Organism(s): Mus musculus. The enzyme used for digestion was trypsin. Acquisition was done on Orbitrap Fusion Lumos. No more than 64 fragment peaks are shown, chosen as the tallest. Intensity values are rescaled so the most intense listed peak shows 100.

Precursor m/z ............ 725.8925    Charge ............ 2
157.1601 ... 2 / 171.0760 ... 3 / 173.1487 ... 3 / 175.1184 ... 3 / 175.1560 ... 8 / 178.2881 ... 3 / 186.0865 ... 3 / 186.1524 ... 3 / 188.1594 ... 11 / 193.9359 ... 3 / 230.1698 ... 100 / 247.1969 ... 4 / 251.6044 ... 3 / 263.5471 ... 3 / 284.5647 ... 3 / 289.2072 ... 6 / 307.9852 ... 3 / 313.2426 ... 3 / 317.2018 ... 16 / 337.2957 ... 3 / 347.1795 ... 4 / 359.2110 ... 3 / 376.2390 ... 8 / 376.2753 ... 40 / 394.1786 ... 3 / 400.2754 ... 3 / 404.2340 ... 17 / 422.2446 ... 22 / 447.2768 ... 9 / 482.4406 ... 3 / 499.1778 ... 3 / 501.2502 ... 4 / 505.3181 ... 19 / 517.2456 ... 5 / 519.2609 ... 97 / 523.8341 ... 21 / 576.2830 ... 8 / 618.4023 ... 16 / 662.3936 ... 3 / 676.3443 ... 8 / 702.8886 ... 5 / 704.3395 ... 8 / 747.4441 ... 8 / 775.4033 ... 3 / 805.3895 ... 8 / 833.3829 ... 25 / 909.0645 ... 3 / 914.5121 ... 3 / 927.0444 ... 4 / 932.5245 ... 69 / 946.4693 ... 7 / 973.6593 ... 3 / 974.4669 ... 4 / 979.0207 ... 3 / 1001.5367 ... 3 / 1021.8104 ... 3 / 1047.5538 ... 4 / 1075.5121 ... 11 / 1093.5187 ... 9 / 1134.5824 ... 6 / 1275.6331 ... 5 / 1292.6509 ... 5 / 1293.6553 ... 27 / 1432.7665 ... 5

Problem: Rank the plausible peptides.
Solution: [TMT6plex]-SSN[Deamidated]GQELEK[TMT6plex]
Match probability: 99%

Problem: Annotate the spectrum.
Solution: 230.1698 = cleaved tag, 519.2609 = b3, 932.5245 = y6, 376.2753 = y1, 833.3829 = b6, 505.3181 = y2, 404.2340 = b2, 317.2018 = b1, 618.4023 = y3, 1075.5121 = b8, 747.4441 = y4, 704.3395 = b5, 805.3895 = a6, 576.2830 = b4, 376.2390 = a2, 676.3443 = a5, 946.4693 = b7, 1134.5824 = y8, 289.2072 = a1, 1047.5538 = y7, 501.2502 = b3-H2O, 914.5121 = y6-H2O, 186.0865 = internal GQ

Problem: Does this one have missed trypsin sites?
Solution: There are none.